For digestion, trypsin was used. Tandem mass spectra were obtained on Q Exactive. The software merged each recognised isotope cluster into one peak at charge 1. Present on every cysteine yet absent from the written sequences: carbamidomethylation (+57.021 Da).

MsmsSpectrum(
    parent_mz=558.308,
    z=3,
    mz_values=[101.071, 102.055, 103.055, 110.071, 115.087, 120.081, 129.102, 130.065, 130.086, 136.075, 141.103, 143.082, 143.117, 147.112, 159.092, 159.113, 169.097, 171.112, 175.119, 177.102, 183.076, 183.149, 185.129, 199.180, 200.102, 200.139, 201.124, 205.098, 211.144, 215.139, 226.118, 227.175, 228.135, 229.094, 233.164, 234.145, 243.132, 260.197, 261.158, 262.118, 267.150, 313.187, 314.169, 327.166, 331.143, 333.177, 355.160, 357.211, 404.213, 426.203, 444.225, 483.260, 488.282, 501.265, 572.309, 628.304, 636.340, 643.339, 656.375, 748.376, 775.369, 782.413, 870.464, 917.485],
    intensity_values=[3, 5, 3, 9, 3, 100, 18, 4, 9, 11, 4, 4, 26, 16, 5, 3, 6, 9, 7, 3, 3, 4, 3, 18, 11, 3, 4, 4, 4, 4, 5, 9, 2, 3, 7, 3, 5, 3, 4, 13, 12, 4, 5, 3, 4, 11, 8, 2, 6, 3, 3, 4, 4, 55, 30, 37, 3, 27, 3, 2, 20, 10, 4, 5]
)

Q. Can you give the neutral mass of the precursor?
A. 1671.902 Da, the result of (m/z minus 1.00728) times 3.

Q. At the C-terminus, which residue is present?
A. It is lysine (K).

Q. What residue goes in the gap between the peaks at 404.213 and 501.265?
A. The gap amounts to 97.052; the matching residue is proline (P) at residue mass 97.053.

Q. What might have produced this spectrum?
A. LIAQMVFGGIAAPAGEK
Confidence in the match: very strong

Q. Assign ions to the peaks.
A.
  120.081 imm F
  501.265 y5
  572.309 y6
  643.339 y7
  143.117 int GI-CO
  199.180 a2
  129.102 y1-H2O
  147.112 y1
  262.118 int FGG
  333.177 y3
  200.102 int AQ
  171.112 int GI
  227.175 b2
  130.086 y1-NH3
  355.160 int PAGE
  169.097 int AP
  404.213 y4
  226.118 int PAG
  102.055 imm E
  917.485 b9
  331.143 int AQM
  141.103 int AP-CO
  143.082 int AA
  483.260 y5-H2O
  313.187 int IAQ
  870.464 y10
  205.098 int FG
  444.225 int IAQM
  101.071 imm Q
  656.375 b6
  115.087 int AA-CO
  185.129 int IA
  177.102 int FG-CO
  228.135 int GGI